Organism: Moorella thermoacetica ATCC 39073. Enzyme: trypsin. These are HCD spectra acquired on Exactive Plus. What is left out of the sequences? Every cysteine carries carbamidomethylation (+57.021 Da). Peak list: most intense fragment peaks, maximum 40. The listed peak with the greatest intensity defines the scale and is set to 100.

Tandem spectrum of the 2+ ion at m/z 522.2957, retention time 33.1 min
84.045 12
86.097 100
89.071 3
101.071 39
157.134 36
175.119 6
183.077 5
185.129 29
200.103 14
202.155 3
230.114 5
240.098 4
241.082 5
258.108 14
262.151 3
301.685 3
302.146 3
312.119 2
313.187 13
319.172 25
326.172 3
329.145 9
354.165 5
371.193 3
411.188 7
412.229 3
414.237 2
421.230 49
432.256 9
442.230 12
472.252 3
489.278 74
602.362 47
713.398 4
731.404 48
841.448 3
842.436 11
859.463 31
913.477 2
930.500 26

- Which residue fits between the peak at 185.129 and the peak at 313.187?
  Observed 128.058, residue mass 128.059, matched to glutamine (Q).

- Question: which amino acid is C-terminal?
  R = arginine.

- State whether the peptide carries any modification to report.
  No, none to report.

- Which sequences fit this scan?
  IAQEIGLGSR, high

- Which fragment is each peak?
  84.045,imm(E-H2O)
86.097,imm(L/I)
101.071,imm(Q)
157.134,a2
175.119,y1
185.129,b2
200.103,int. AQ
230.114,int. QE-CO
240.098,int. QE-H2O
258.108,int. QE
262.151,y2
301.685,y6++
302.146,y3-NH3
313.187,b3
319.172,y3
329.145,int. AQE
371.193,int. QEI
414.237,a4
421.230,y8-H2O++
432.256,y4
442.230,b4
472.252,y5-NH3
489.278,y5
602.362,y6
713.398,y7-H2O
731.404,y7
841.448,y8-H2O
842.436,y8-NH3
859.463,y8
913.477,y9-NH3
930.500,y9

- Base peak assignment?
  At m/z 86.097: imm(L/I), corresponding to the immonium ion of leucine or isoleucine.

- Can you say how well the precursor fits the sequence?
  Since the calculated m/z is 522.2958, the error works out to -0.2 ppm.

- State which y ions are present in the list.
  y1, y2, y3, y4, y5, y6, y7, y8 and y9.

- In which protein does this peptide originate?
  Pyruvate:ferredoxin oxidoreductase (Moth_0064, Q2RMD6), residues 545 to 554 (shared; other genes: 1).